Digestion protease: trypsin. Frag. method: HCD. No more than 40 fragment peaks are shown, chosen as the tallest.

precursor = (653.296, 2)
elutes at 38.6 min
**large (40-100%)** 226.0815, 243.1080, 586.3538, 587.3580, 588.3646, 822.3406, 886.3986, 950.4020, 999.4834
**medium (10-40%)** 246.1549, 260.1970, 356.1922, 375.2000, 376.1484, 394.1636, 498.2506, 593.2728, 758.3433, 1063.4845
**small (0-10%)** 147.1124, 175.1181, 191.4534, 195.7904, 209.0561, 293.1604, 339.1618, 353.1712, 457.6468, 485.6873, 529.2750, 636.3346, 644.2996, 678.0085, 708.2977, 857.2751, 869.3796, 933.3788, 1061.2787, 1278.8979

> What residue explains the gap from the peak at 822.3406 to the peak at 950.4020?
The residue mass of glutamine (Q) is 128.0586, which matches the gap of 128.0614.

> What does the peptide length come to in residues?
It has 11 residues.

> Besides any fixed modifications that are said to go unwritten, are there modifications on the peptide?
Yes. To report: oxidation on M7.

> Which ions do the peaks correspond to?
175.1181 [y1], 246.1549 [y2], 375.2000 [y3], 593.2728 [y5], 708.2977 [y6], 822.3406 [y7], 950.4020 [y8], 1063.4845 [y9], 243.1080 [b2], 356.1922 [b3], 529.2750 [y5-CH4SO], 758.3433 [y7-CH4SO], 886.3986 [y8-CH4SO], 933.3788 [y8-NH3], 999.4834 [y9-CH4SO], 226.0815 [b2-NH3], 339.1618 [b3-NH3], 644.2996 [prec-H2O 2+]

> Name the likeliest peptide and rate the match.
1. NQIQNDM[Oxidation]AEAR	secure